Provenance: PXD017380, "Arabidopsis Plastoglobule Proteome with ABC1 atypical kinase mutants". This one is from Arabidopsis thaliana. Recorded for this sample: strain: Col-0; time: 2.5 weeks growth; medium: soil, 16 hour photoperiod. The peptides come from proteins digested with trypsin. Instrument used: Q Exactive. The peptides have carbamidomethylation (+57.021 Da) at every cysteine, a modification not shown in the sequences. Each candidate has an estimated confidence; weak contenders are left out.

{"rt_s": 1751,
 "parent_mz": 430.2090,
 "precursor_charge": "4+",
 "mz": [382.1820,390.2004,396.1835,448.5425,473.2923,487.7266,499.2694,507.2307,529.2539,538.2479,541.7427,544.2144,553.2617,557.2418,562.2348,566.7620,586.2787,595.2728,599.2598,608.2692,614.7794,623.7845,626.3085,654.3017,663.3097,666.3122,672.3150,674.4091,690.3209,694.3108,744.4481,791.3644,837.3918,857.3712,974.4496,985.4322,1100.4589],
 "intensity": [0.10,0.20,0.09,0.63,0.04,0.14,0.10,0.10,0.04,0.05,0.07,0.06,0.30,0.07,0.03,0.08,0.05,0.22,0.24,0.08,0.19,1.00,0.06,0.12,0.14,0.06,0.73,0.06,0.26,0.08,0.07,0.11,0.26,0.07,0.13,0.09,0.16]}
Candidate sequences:
1. INFPGGGTHFHYGADK [99%]
Modified residues: none | Formula: C79H108N22O22 | Calculated mass: 1716.8009 Da | Precursor mass error: +3.5 ppm | Share of listed intensity explained: 71%
What each peak is:
  390.20 y4
  448.54 y13 3+
  487.73 y8 2+
  507.23 internal PGGGTH
  538.25 y9 2+
  553.26 y5
  566.76 y10 2+
  595.27 y11 2+
  614.78 y12-H2O 2+
  623.78 y12 2+
  663.31 y13-H2O 2+
  672.32 y13 2+
  690.32 y6
  837.39 y7
  974.45 y8